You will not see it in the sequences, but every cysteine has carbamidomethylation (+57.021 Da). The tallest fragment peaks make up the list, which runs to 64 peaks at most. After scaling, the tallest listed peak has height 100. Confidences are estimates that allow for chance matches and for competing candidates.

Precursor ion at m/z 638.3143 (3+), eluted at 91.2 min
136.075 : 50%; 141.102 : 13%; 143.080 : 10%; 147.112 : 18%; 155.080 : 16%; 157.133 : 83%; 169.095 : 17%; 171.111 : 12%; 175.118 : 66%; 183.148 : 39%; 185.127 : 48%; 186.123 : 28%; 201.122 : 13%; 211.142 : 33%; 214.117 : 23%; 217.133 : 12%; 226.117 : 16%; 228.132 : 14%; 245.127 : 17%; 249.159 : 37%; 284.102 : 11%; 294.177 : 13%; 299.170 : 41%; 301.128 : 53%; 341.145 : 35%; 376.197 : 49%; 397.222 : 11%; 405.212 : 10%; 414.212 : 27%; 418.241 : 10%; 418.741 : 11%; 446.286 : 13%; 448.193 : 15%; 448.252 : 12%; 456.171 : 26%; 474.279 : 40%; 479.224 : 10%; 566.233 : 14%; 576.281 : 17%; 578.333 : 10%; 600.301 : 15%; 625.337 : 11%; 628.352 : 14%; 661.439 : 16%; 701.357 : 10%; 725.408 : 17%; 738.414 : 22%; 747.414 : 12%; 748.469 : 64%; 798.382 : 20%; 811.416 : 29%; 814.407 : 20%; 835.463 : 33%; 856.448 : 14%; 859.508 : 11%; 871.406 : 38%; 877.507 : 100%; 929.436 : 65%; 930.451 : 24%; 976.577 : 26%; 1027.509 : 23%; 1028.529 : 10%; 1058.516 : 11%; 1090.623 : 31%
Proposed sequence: RLGFPGADDLGNMFQFK (strong, 90%)
Modifications: none | Chemical formula: C87H129N23O24S | Monoisotopic mass: 1911.9302 Da | Mass error: -4.7 ppm | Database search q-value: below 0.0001 | Protein's organism: Nitrospira moscoviensis | Residues the ladder does not order: R1-F4, P5-G6, A7-D8, G11-Q15
Assignments: 929.44 -> b9, 474.28 -> b4, 871.41 -> y7, 814.41 -> b8, 147.11 -> y1, 628.35 -> b6, 294.18 -> y2, 446.29 -> a4, 405.21 -> y3-NH3
Looks chimeric with: ALNVESFLIIR, 2+, precursor 637.87. Ions: 175.12 -> y1, 185.13 -> b2, 299.17 -> b3, 748.47 -> y6, 877.51 -> y7, 976.58 -> y8, 1090.62 -> y9

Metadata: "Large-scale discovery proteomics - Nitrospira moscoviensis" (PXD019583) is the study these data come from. Sample source (organism): Nitrospira moscoviensis. Sample details: run type: fraction series; strain: M-1; genome: NZ_CP011801.1; material: cells; medium: NOB mineral salts medium with nitrite; setting: membrane bioreactor, steady state; extract: soluble protein fraction, high pH reversed-phase fractionated; fraction: high pH fraction 8. For digestion, trypsin was used. The instrument used was Q Exactive.